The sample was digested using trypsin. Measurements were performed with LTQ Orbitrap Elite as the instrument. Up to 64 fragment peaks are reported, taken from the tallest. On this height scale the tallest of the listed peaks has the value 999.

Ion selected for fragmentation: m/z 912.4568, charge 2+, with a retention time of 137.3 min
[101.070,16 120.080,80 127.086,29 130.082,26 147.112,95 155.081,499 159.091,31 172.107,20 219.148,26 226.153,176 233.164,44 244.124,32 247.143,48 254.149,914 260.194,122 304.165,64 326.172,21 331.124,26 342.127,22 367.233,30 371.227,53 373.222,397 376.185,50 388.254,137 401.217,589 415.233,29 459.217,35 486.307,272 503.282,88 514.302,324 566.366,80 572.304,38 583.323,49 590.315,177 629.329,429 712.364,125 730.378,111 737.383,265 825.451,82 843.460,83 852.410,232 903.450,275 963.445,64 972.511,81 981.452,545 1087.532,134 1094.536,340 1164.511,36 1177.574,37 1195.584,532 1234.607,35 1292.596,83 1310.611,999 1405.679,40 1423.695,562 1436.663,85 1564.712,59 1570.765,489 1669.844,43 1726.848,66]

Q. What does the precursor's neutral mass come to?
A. 1822.899 Da, calculated as (m/z − 1.00728) × 2.

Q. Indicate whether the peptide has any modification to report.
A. No modification to report.

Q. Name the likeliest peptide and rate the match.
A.
1) PGVFLDTIEDFSDQLK - 99%

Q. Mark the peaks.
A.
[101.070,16[Imm-Q] 120.080,80[Imm-F] 127.086,29[a2] 130.082,26[?] 147.112,95[y1] 155.081,499[b2] 159.091,31[?] 172.107,20[?] 219.148,26[internal VF-CO] 226.153,176[a3] 233.164,44[?] 244.124,32[?] 247.143,48[internal VF] 254.149,914[b3] 260.194,122[y2] 304.165,64[internal GVF] 326.172,21[?] 331.124,26[internal SDQ] 342.127,22[?] 367.233,30[?] 371.227,53[y3-NH3] 373.222,397[a4] 376.185,50[internal FLD] 388.254,137[y3] 401.217,589[b4] 415.233,29[?] 459.217,35[?] 486.307,272[a5] 503.282,88[y4] 514.302,324[b5] 566.366,80[?] 572.304,38[y5-H2O] 583.323,49[?] 590.315,177[y5] 629.329,429[b6] 712.364,125[?] 730.378,111[b7] 737.383,265[y6] 825.451,82[b8-H2O] 843.460,83[b8] 852.410,232[y7] 903.450,275[prec-H2O++] 963.445,64[y8-H2O] 972.511,81[b9] 981.452,545[y8] 1087.532,134[b10] 1094.536,340[y9] 1164.511,36[?] 1177.574,37[y10-H2O] 1195.584,532[y10] 1234.607,35[b11] 1292.596,83[y11-H2O] 1310.611,999[y11] 1405.679,40[y12-H2O] 1423.695,562[y12] 1436.663,85[b13] 1564.712,59[b14] 1570.765,489[y13] 1669.844,43[y14] 1726.848,66[y15]]

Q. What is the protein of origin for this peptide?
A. Uncharacterized protein (POCTA_138.1.T0090058, A0A8S1SCR8, Paramecium octaurelia), residues 903 to 918 (other genes whose proteins hold it: 1).

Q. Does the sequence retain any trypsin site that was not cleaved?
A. There are none.

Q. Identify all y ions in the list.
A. y1, y2, y3, y4, y5, y6, y7, y8, y9, y10, y11, y12, y13, y14 and y15.

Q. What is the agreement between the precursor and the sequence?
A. Since the calculated m/z is 912.4567, the error works out to +0.1 ppm.